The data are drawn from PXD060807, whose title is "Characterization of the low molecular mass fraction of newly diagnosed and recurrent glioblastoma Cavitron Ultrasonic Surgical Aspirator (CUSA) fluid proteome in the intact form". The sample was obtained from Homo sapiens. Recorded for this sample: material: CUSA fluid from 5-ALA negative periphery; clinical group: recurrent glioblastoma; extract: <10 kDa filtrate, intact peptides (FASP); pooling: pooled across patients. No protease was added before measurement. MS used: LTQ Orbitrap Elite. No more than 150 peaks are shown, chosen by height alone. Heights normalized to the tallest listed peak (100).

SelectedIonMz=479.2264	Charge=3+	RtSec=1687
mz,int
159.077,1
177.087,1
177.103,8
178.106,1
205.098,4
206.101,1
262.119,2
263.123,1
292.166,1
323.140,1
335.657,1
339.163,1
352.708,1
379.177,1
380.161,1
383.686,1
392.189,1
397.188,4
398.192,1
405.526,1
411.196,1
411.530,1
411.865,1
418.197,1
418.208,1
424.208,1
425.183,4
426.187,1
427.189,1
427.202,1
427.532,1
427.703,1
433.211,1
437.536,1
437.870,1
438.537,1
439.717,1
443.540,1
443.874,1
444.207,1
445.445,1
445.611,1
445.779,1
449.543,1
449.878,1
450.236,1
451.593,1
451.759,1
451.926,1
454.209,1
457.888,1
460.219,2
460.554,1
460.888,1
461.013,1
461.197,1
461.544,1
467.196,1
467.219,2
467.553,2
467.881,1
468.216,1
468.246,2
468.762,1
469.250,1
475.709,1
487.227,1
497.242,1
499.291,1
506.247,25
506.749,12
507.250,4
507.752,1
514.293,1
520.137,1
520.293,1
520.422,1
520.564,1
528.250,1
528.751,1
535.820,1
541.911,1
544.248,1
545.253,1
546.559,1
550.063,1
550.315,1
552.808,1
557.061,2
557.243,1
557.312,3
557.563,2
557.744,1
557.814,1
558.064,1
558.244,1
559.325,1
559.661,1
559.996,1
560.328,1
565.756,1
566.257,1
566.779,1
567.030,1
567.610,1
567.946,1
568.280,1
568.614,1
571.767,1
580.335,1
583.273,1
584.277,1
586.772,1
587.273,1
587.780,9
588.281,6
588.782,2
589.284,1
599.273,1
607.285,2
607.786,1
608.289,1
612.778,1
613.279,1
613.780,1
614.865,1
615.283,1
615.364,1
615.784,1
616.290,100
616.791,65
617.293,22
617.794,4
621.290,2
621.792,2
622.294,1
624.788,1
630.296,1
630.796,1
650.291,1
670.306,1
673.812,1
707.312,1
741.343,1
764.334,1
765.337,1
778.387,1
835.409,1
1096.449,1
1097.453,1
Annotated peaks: 177.087 y2 +SA; 468.246 y4 +YK; 583.273 y5 +D; 670.306 y6 +S; 335.657 y6^2+; 741.343 y7 +A; 506.247 y10^2+ +GGR; 587.780 y11^2+ +Y; 392.189 y11^3+; 616.290 y12^2+ +G; 411.196 y12^3+; 460.219 y13^3+ +F; 205.098 b2 +GF; 262.119 b3 +G; 425.183 b4 +Y; 383.686 b8^2+; 427.202 b9^2+ +S; 630.296 b12^2+ +DYK; 673.812 b13^2+ +S; 159.077 y2-18; 450.236 y4-18; 497.242 y10-18^2+; 607.285 y12-18^2+; 339.163 b7-18^2+; 418.197 b9-18^2+; 475.709 b10-18^2+; 557.243 b11-18^2+; 621.290 b12-18^2+; 177.103 a2; 397.188 a4; 292.166 int YK; 178.106 a2 M+1; 206.101 b2 M+1; 263.123 b3 M+1; 398.192 a4 M+1; 411.530 y12^3+ M+1; 411.865 y12^3+ M+2; 426.187 b4 M+1; 427.189 b4 M+2; 427.703 b9^2+ M+1; 460.554 y13^3+ M+1; 460.888 y13^3+ M+2; 469.250 y4 M+1; 506.749 y10^2+ M+1; 507.250 y10^2+ M+2; 507.752 y10^2+ M+3; 557.744 b11-18^2+ M+1; 558.244 b11-18^2+ M+2; 584.277 y5 M+1; 588.281 y11^2+ M+1; 588.782 y11^2+ M+2; 589.284 y11^2+ M+3; 607.786 y12-18^2+ M+1; 608.289 y12-18^2+ M+2; 616.791 y12^2+ M+1; 617.293 y12^2+ M+2; 617.794 y12^2+ M+3; 621.792 b12-18^2+ M+1; 622.294 b12-18^2+ M+2; 630.796 b12^2+ M+1
Potential peptides: {"GFGYGGRASDYKSA": "90%"}
Chemical formula: C63H90N18O21 | Bond coverage: 10 of 13 | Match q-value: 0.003 | Order not shown by the fragments: G5-R7, Y11-K12